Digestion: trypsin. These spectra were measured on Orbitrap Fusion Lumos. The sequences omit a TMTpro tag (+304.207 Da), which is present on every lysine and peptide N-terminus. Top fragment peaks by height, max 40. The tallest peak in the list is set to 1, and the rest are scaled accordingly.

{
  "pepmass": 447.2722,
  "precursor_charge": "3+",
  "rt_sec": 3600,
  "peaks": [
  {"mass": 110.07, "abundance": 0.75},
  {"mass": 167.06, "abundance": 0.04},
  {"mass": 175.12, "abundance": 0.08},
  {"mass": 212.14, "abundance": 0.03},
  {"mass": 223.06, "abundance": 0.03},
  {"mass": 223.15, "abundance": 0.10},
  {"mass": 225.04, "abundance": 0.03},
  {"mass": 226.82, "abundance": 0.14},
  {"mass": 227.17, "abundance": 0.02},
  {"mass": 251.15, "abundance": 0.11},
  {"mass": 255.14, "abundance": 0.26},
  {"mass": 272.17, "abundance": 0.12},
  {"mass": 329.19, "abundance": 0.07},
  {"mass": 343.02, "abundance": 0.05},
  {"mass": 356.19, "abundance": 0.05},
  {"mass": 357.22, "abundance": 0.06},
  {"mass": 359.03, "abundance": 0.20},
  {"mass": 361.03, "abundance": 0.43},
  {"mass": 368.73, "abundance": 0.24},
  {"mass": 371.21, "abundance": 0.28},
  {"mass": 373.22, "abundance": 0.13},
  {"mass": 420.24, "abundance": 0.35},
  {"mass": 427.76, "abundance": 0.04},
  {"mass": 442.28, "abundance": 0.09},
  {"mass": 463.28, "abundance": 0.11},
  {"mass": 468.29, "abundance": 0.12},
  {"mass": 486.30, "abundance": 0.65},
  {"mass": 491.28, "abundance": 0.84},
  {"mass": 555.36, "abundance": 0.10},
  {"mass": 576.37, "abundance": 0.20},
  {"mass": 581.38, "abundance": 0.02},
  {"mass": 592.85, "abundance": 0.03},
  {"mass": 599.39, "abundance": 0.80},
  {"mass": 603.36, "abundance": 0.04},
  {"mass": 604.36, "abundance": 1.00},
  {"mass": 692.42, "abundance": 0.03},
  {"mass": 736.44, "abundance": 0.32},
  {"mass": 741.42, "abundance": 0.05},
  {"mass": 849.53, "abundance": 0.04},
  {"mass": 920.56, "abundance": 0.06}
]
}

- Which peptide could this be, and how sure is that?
  DAIHLLTPR
Match confidence: near certain, 99%

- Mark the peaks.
  604.36 = b3+, 491.28 = b2+, 599.39 = y5+, 110.07 = immonium H, 486.30 = y4+, 420.24 = b1+, 736.44 = y6+, 371.21 = b4++, 255.14 = y2-NH3+, 368.73 = y6++, 576.37 = a3+, 373.22 = y3+, 468.29 = y4-H2O+, 272.17 = y2+, 463.28 = a2+, 251.15 = int. IH, 223.15 = int. IH-CO, 175.12 = y1+, 920.56 = y8+, 356.19 = y3-NH3+, 741.42 = b4+, 427.76 = b5++, 849.53 = y7+, 581.38 = y5-H2O+, 227.17 = int. LL